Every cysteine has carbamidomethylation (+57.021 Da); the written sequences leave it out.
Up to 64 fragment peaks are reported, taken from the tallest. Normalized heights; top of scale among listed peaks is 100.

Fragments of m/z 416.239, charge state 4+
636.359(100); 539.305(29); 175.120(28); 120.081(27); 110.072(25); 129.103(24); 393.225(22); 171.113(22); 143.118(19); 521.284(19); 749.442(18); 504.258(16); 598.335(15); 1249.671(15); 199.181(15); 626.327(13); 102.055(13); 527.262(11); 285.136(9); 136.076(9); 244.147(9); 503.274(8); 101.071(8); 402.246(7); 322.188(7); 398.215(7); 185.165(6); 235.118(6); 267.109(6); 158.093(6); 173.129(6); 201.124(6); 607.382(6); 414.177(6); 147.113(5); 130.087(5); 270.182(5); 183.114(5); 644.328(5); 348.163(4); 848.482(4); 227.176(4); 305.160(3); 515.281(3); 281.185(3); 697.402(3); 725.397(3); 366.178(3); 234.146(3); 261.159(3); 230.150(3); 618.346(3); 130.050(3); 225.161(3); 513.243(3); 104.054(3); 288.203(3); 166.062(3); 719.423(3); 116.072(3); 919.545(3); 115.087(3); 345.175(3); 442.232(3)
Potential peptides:
1. TKDGLEVAVLPHNIR (confidence 99%)
PTMs: none; Formula: C73H124N22O22; Calculated mass: 1660.9261 Da; Bonds covered: 11 of 14; Taxon: Homo sapiens; Observed mass: 1660.927 Da
Peaks accounted for:
102.055  Imm-E
110.072  Imm-H
158.093  y1-NH3
175.120  y1
230.150  b2
270.182  int. VAV
288.203  y2
345.175  b3
402.246  y3
515.281  b5
539.305  y4
636.359  y5
644.328  b6
749.442  y6
919.545  y8

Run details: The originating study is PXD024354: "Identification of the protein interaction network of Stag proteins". Source species: Homo sapiens. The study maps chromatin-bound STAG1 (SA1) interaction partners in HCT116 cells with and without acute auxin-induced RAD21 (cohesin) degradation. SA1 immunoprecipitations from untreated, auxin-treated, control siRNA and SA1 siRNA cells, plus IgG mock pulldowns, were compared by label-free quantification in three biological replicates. Recorded for this sample: strain: HCT116 RAD21-mAID-mClover OsTIR1; material: chromatin-bound protein immunoprecipitate. Protein digestion was performed with trypsin. MS used: Q Exactive. Fragment m/z values are singly charged equivalents where a charge could be assigned, and as recorded otherwise.